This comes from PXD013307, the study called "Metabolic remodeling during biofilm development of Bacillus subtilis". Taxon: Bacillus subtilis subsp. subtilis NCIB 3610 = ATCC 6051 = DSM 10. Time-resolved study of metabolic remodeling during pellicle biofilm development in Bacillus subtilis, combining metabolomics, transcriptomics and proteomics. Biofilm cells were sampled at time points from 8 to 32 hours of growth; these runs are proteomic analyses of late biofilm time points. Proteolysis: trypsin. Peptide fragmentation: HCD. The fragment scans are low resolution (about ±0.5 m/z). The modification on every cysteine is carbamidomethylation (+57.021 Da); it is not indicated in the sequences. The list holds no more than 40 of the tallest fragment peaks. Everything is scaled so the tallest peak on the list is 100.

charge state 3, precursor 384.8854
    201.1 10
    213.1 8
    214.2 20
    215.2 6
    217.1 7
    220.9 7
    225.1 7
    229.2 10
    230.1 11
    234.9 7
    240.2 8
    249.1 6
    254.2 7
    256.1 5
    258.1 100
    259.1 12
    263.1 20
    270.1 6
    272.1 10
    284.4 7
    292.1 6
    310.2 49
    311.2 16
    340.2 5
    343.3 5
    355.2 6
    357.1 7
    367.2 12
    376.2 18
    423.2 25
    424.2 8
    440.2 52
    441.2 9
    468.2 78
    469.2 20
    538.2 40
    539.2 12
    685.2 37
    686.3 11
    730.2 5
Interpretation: RTPLFDLYK
Match probability: 99%
PTMs: none
Elemental formula: C55H85N13O14
Theoretical neutral mass: 1151.6339 Da
Precursor mass error: +0.4 ppm
Bond coverage: 6 of 8
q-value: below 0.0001
Protein: Aminomethyltransferase (gcvT, P54378)
Position in protein: 4-12
Taxon: Bacillus subtilis
Observed mass: 1151.634 Da
Order taken from the database: R1-T2, Y8-K9
Fragment ions: y(2) (310.2); y(3) (423.2); y(4) (538.2); y(5) (685.2); y(5)++ (343.3); b(2) (258.1); b(3) (355.2); b(4) (468.2); b(6) (730.2); y(2)-H2O (292.1); b(2)-H2O (240.2); a(2) (230.1); y(3) M+1 (424.2); b(4) M+1 (469.2); y(4) M+1 (539.2); y(5) M+1 (686.3)